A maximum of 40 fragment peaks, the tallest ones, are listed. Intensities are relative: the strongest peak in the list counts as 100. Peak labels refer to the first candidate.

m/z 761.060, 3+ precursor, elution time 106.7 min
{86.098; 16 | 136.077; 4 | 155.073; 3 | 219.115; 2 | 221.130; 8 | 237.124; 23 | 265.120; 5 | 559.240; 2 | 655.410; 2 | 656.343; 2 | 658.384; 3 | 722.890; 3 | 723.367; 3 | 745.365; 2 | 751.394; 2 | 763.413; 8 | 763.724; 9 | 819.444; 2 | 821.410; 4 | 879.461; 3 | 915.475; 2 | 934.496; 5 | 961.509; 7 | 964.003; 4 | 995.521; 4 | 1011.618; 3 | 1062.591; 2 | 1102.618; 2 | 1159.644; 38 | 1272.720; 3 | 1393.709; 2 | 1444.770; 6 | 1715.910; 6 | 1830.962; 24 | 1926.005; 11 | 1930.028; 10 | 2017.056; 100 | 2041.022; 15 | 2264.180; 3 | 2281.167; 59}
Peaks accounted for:
| m/z | ion |
|---|---|
| 821.41 | y7 |
| 934.50 | y8 +L |
| 1062.59 | y9 +K |
| 1159.64 | y10 +P |
| 1272.72 | y11 +I |
| 1444.77 | y13 +GD |
| 722.89 | y13(2+) |
| 1715.91 | y16 +GTL |
| 1830.96 | y17 +D |
| 1930.03 | y18 +V |
| 2017.06 | y19 +S |
| 265.12 | b2 +TY |
| 237.12 | a2 |
| 2281.17 | precursor |
| 86.10 | immonium L/I |
| 136.08 | immonium Y |
Assignment: TYSVDGTLGDIPKLAEEFGLR (very strong, 99%)
Modifications: none
Elemental formula: C102H161N25O34
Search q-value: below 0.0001
Neutral mass: 2280.158 Da
Residues the ladder does not order: T1-Y2, G6-L8, G9-D10, A15-R21

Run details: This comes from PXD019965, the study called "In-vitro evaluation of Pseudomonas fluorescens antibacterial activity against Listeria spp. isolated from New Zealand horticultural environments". Species of origin: Pseudomonas fluorescens. The protease here was trypsin. Acquisition instrument: TripleTOF 6600.